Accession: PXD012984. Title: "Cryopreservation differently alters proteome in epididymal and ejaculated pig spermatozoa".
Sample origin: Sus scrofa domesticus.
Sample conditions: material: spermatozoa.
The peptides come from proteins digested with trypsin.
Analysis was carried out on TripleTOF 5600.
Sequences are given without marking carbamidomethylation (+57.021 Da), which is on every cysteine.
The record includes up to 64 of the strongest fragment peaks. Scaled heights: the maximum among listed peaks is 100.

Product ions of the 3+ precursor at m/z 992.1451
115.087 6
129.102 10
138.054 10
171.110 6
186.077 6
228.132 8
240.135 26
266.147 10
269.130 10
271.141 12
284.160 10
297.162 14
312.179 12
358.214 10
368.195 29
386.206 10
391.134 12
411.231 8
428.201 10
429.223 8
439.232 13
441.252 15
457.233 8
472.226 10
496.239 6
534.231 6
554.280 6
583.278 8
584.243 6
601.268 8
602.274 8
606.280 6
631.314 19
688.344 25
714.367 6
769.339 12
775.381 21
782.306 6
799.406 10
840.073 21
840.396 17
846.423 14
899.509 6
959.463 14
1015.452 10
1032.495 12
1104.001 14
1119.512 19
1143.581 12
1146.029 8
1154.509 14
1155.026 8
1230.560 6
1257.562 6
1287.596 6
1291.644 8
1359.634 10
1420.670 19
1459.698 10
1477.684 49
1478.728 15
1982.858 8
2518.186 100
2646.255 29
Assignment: ASVAGAPLTCEPASGKGPGFSWASGPCGLGK
Probability correct: 90%
PTMs: only the fixed ones; Mass error: +0.7 ppm; Backbone bonds with an ion: 14 of 30; Precursor neutral mass: 2973.413 Da; Residues the ladder does not order: A1-A4, P7-L8, C10-E11, P12-K16, P18-F20, P26-K31
Interpreted peaks:
- y1-H2O, 129.102
- VAG internal, 228.132
- b3-H2O, 240.135
- b5-H2O, 368.195
- b5, 386.206
- b6-H2O, 439.232
- b6, 457.233
- PLTCE internal, 601.268
- y6, 631.314
- y7, 688.344
- y8, 775.381
- y9, 846.423
- y20^2, 959.463
- y10-NH3, 1015.452
- y10, 1032.495
- y22^2, 1104.001
- y11, 1119.512
- y23-NH3^2, 1146.029
- y23^2, 1154.509
- y14, 1420.670
- y15-H2O, 1459.698
- y15, 1477.684
- y25, 2518.186
- y27, 2646.255